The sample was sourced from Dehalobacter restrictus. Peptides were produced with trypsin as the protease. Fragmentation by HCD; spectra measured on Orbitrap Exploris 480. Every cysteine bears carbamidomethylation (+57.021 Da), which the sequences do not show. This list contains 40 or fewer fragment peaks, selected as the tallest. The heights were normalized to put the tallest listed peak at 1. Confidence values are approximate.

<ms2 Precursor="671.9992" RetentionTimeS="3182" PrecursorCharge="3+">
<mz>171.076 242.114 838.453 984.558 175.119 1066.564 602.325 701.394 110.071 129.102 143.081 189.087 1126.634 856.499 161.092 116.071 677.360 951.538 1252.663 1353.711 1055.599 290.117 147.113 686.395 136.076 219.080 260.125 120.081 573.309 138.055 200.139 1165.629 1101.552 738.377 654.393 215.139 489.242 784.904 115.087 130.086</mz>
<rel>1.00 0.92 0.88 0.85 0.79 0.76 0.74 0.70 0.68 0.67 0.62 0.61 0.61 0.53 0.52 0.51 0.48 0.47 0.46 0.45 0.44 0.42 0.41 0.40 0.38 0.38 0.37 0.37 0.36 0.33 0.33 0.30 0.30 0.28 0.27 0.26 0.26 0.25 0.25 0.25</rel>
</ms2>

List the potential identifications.
1. STAADSQTSVDIHVLQGER (confident)

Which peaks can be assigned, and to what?
b(2)-H2O (171.076), b(3)-H2O (242.114), y(7) (838.453), y(1) (175.119), y(9) (1066.564), y(5) (602.325), y(6) (701.394), immonium H (110.071), internal-AA (143.081), b(2) (189.087), a(2) (161.092), y(12)^2 (677.360), y(8) (951.538), y(11) (1252.663), y(12) (1353.711), b(3) (260.125), y(10) (1165.629), y(4) (489.242), y(14)^2 (784.904), internal-AA-CO (115.087)

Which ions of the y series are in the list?
y1, y4, y5, y6, y7, y8, y9, y10, y11, y12 and y14.

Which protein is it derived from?
Chaperone protein DnaK (dnaK, A0A857DFR9), residues 398 to 416.